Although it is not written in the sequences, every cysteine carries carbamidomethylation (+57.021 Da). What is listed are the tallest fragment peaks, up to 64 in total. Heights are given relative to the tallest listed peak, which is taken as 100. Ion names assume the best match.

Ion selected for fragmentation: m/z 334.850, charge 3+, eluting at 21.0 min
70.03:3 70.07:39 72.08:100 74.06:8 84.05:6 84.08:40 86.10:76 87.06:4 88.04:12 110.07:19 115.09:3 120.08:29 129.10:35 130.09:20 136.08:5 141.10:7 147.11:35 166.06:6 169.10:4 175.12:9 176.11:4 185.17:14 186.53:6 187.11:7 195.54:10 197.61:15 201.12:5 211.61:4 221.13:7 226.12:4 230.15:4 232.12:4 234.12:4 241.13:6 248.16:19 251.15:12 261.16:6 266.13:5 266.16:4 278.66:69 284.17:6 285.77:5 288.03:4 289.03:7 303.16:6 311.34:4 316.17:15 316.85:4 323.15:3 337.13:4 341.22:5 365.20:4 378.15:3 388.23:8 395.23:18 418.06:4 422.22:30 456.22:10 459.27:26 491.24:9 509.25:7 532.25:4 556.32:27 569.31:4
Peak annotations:
72.08  V immonium
86.10  L/I immonium
84.08  K-NH3 immonium
129.10  y1-H2O+
147.11  y1+
422.22  b4+
120.08  F immonium
130.09  y1-NH3+
248.16  y2+
110.07  H immonium
395.23  y3+
251.15  b2+
491.24  b5-H2O+
74.06  y1++
187.11  SV internal
509.25  b5+
169.10  SV-H2O internal
211.61  b4++
230.15  y2-H2O+
87.06  N immonium
365.20  b3+
First choice: IHNGSVFTK, 99%
Elemental formula: C45H71N13O13; Calculated monoisotopic mass: 1001.5294 Da; Share of listed intensity explained: 55%; Bond coverage: 7 of 8; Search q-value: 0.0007; Source protein: Lys-63-specific deubiquitinase BRCC36 (BRCC3, P46736); Location: 262-270; Species: Homo sapiens; Stretches of unproven order: I1-H2

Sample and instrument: The sample under study is from Homo sapiens. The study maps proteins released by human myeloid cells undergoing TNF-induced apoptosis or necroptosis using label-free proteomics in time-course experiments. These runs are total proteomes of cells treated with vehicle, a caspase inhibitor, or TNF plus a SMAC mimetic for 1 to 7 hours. The sample: time: 3 h; method: label-free. Proteolytic enzyme: trypsin. Acquired with HCD fragmentation.